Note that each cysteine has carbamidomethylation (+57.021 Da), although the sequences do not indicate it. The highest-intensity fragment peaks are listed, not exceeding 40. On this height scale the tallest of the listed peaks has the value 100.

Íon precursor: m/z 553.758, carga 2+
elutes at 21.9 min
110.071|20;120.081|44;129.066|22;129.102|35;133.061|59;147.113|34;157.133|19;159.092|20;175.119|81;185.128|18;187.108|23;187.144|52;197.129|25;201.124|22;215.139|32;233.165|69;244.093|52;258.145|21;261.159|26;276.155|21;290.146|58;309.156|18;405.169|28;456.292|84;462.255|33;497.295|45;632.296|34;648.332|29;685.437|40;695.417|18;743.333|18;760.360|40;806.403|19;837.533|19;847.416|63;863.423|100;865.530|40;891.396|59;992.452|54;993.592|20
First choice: N[Deamidated]QGGTWSVEK - 70%; NQ[Deamidated]GGTWSVEK - 30%
From protein: Methanethiol oxidase (SELENBP1, Q2KJ32)
Residues: 280-289
Organism: Bos taurus
Measured neutral mass: 1105.501 Da
Marked peaks (top candidate): 863.423 [y8], 244.093 [b2], 129.102 [y1-18], 147.113 [y1], 462.255 [y4], 648.332 [y5], 276.155 [y2], 258.145 [y2-18], 159.092 [W immonium], 806.403 [y7]

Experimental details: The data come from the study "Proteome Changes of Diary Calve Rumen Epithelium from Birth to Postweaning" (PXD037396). The material is from Bos taurus. Conditions of this sample: strain: Holstein; material: rumen epithelium. Digestion enzyme: trypsin. Instrument and fragmentation method: Q Exactive HF, HCD.